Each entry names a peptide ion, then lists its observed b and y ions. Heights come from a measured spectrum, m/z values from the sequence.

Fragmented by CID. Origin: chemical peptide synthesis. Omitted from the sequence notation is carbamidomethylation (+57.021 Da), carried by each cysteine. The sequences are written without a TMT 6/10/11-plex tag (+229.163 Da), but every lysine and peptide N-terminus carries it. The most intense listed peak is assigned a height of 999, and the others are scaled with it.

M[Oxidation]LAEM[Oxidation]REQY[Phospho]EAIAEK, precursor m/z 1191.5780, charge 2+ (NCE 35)
376.2757	859	y1
377.2056	170	b1
490.2897	60	b2
505.3183	480	y2
561.3268	170	b3
576.3555	999	y3
625.8072	40	b8^2+
689.4395	410	y4
690.3694	569	b4
747.3220	50	b9^2+
760.4766	629	y5
773.3792	170	y10^2+
837.4048	70	b5
846.8969	60	y11^2+
847.3619	220	b11^2+
889.5192	350	y6
911.4182	190	y12^2+
946.9368	180	y13^2+
993.5059	220	b6
1003.4788	350	y14^2+
1122.5485	330	b7
1132.5488	290	y7
1250.6071	190	b8
1260.6074	70	y8
1389.6500	60	y9
1493.6367	90	b9
1545.7511	150	y10
1622.6793	180	b10
1692.7865	490	y11
1693.7164	310	b11
1806.8005	350	b12
1821.8291	80	y12
1877.8376	200	b13
1892.8662	60	y13

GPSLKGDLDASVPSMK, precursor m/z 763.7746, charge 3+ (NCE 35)
287.1917	10	b1
346.2041	10	y4^2+
376.2757	60	y1
471.2765	30	b3
499.8236	10	b6^2+
507.3162	40	y2
557.3370	480	b7^2+
584.3605	10	b4
594.3483	40	y3
613.8791	60	b8^2+
671.3926	999	b9^2+
691.4010	829	y4
706.9111	190	b10^2+
750.4271	250	b11^2+
790.4694	230	y5
799.9614	400	b12^2+
853.4816	10	y12^2+
877.5015	60	y6
892.0037	30	b14^2+
910.0236	20	y13^2+
948.5386	290	y7
957.5240	50	b15^2+
1002.0660	60	y15^2+
1063.5656	30	y8
1113.6669	20	b7
1176.6495	140	y9
1341.7778	10	b9
1598.9154	20	b12

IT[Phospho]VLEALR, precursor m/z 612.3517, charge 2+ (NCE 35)
175.1190	30	y1
288.2030	20	y2
343.2543	110	b1
359.2401	270	y3
488.2827	120	y4
524.2683	170	b2
601.3668	180	y5
623.3367	40	b3
700.4352	999	y6
736.4208	100	b4
865.4634	180	b5
881.4492	20	y7
936.5005	70	b6
1049.5845	80	b7

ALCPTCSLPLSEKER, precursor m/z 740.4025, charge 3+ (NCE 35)
301.2073	200	b1
331.2133	143	y3^2+
414.2914	228	b2
439.2507	57	y5^2+
495.7927	29	y6^2+
544.3191	856	y7^2+
574.3220	771	b3
600.8611	171	y8^2+
644.3771	114	y9^2+
661.4194	114	y3
724.3925	143	y10^2+
772.4225	143	b5
774.9163	86	y11^2+
790.4620	57	y4
823.4427	799	y12^2+
877.4941	114	y5
903.4580	542	y13^2+
932.4531	86	b6
958.5229	86	b13^2+
960.0001	514	y14^2+
990.5781	57	y6
1019.4852	228	b7
1023.0442	685	b14^2+
1087.6309	999	y7
1132.5692	285	b8
1200.7150	29	y8
1287.7469	57	y9
1558.7806	57	b12
1645.8781	57	y12

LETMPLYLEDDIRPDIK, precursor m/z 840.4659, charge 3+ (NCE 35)
343.2543	120	b1
351.2234	20	y4^2+
376.2757	100	y1
472.2969	90	b2
485.8160	999	y6^2+
489.3598	450	y2
543.3295	130	y7^2+
573.3445	110	b3
600.8429	90	y8^2+
604.3867	40	y3
665.3642	80	y9^2+
701.4395	280	y4
704.3850	200	b4
721.9062	40	y10^2+
801.4378	20	b5
803.4379	40	y11^2+
857.5406	20	y5
908.5063	350	y13^2+
909.9791	130	b13^2+
914.5219	90	b6
958.5055	10	b14^2+
970.6247	70	y6
974.0266	80	y14^2+
1016.0189	579	b15^2+
1024.5504	180	y15^2+
1072.5610	40	b16^2+
1077.5852	80	b7
1085.6516	30	y7
1089.0717	150	y16^2+
1190.6692	50	b8
1200.6786	20	y8
1319.7118	60	b9
1434.7388	90	b10
1442.8052	10	y10
1549.7657	250	b11
1816.0054	30	y13

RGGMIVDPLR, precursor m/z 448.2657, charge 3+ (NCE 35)
175.1190	40	y1
372.7230	10	b5^2+
385.2558	410	y3
386.2713	70	b1
422.2415	30	y7^2+
479.2629	30	y9^2+
479.7707	999	b7^2+
500.3142	10	b3
528.2971	30	b8^2+
584.8391	30	b9^2+
599.3511	10	y5

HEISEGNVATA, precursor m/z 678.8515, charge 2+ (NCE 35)
367.2291	10	b1
441.7296	10	b6^2+
496.2717	20	b2
498.7510	410	b7^2+
548.2852	999	b8^2+
583.8038	849	b9^2+
609.3558	80	b3
634.3276	360	b10^2+
661.3151	80	y7
696.3878	30	b4
748.3472	20	y8
825.4304	50	b5
882.4518	20	b6
996.4948	60	b7
1095.5632	90	b8
1166.6003	50	b9

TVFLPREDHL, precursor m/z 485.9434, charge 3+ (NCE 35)
269.1608	30	y2
383.6957	20	y6^2+
384.1878	50	y3
430.2863	819	b2
472.3000	30	b6^2+
513.2303	10	y4
536.8213	120	b7^2+
577.3547	200	b3
594.3347	559	b8^2+
662.8642	999	b9^2+
690.4388	60	b4
766.3842	80	y6

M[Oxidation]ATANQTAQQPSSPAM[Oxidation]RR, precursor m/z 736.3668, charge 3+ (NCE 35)
829.9039	999	y15^2+
915.9474	999	y17^2+
963.4767	999	b7

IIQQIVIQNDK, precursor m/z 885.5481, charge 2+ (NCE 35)
343.2543	470	b1
376.2757	999	y1
456.3383	460	b2
473.2820	60	y6^2+
491.3027	140	y2
584.3969	460	b3
605.3456	370	y3
712.4555	889	b4
714.4246	30	y10^2+
733.4042	679	y4
825.5396	989	b5
846.4882	859	y5
924.6080	959	b6
945.5566	919	y6
1037.6920	659	b7
1058.6407	509	y7
1165.7506	250	b8
1186.6993	390	y8
1279.7936	90	b9
1314.7579	410	y9
1394.8204	599	b10
1427.8419	490	y10

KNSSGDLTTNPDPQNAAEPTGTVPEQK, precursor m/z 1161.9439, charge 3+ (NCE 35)
376.2757	10	y1
438.2712	10	b4^2+
504.3343	40	y2
524.2954	130	b6^2+
580.8374	20	b7^2+
587.4281	10	b1
593.3375	50	y9^2+
631.3613	30	b8^2+
681.8851	30	b9^2+
730.4297	549	y4
738.9066	170	b10^2+
787.4329	40	b11^2+
829.4981	60	y5
844.9464	999	b12^2+
875.5351	10	b4
898.4730	180	y15^2+
930.5458	30	y6
932.5566	10	b5
957.5021	50	b14^2+
987.5672	80	y7
1004.5129	190	y17^2+
1014.5236	110	b15^2+
1047.5835	130	b6
1050.0421	240	b16^2+
1061.5343	60	y18^2+
1085.5607	170	b17^2+
1088.6149	30	y8
1112.0582	20	y19^2+
1150.0819	150	b18^2+
1185.6677	739	y9
1198.6084	20	b19^2+
1219.1240	10	y21^2+
1249.1322	50	b20^2+
1261.7152	50	b8
1277.6429	10	b21^2+
1305.1482	10	y23^2+
1314.7102	150	y10
1328.1667	40	b22^2+
1362.7629	70	b9
1377.7009	160	b23^2+
1385.7474	140	y11
1456.7845	70	y12
1476.8058	280	b10
1490.7487	40	b25^2+
1554.7780	40	b26^2+
1570.8274	40	y13
1688.8855	360	b12
1795.9387	330	y15
1913.9969	20	b14

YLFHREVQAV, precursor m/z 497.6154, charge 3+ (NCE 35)
189.1234	60	y2
317.1819	10	y3
395.7261	30	b4^2+
419.7301	20	y7^2+
473.7767	30	b5^2+
506.3176	20	b2
538.2980	30	b6^2+
587.8322	110	b7^2+
651.8615	959	b8^2+
653.3860	150	b3
687.3800	999	b9^2+
701.3940	20	y6